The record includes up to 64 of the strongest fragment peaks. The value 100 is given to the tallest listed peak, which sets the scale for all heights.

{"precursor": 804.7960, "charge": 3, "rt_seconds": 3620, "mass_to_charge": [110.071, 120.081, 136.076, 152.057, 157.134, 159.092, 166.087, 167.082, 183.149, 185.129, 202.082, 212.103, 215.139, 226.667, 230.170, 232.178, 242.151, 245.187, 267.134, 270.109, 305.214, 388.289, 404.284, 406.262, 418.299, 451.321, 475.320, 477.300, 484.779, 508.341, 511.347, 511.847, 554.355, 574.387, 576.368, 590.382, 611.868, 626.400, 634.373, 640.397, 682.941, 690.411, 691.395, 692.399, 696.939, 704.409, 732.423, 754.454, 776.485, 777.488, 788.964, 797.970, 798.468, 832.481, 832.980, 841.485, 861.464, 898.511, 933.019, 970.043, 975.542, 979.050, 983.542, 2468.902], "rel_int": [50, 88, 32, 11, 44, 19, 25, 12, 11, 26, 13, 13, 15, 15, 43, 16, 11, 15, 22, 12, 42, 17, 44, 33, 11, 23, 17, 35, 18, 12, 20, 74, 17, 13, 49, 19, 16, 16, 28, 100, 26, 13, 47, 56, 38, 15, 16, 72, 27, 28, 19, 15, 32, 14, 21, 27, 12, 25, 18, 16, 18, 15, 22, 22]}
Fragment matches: 245.187 [y2 +IL], 406.262 [b1 +[TMTpro]-T], 477.300 [b2 +A], 590.382 [b3 +I], 511.847 [b4^2+ +K[TMTpro]], 576.368 [b5^2+ +E], 640.397 [b6^2+ +Q], 696.939 [b7^2+ +L], 754.454 [b8^2+ +D], 797.970 [b9^2+ +S], 841.485 [b10^2+ +S], 898.511 [b11^2+ +N], 788.964 [b9-18^2+], 832.481 [b10-18^2+], 933.019 [b12-18^2+], 983.542 [b13-18^2+], 690.411 [int K[TMTpro]EQ], 305.214 [intact tag], 832.980 [b10-18^2+ isotope]
What it could be: {"[TMTpro]-TAIK[TMTpro]EQLDSSNSTIAIL": "99%"}
PTMs: a TMTpro tag on the N-terminus and a TMTpro tag on K4
Formula: C93[13C]14H184N22[15N]4O35
Share of listed intensity explained: 38%
Bonds covered: 12 of 16
Order taken from the database: S12-A15

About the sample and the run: Source species: Homo sapiens. Sample conditions: strain: LNCaP; material: nuclear lysate. Digested with trypsin. Instrument: Orbitrap Exploris 480; fragmentation: HCD.